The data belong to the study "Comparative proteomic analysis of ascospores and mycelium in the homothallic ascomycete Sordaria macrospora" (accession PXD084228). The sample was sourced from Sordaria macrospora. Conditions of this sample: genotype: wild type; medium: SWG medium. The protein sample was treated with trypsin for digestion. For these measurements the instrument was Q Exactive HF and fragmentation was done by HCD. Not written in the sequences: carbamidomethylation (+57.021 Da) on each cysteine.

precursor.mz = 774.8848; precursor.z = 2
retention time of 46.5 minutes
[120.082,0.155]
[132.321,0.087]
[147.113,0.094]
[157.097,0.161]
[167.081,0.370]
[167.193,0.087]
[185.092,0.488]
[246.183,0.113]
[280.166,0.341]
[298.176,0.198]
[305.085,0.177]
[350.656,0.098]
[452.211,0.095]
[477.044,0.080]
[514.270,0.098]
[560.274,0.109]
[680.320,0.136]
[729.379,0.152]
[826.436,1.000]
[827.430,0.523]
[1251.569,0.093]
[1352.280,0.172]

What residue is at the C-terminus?
K = lysine.

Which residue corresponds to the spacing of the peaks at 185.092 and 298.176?
For a gap of 113.084, the match is leucine or isoleucine (L/I), with residue mass 113.084.

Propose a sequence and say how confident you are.
  PSLFDYPPEQEVK: 99%

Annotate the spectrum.
120.08: immonium F; 147.11: y1; 157.10: a2; 167.08: b2-H2O; 185.09: b2; 246.18: y2; 280.17: b3-H2O; 298.18: b3; 560.27: b5; 729.38: y6; 826.44: y7; 1251.57: y10

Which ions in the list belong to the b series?
b2, b3 and b5.

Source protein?
26S proteasome regulatory subunit RPN2 (SMACR_08623, A0A8S8ZDR2), residues 886 to 898.

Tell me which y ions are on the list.
y1, y2, y6, y7 and y10.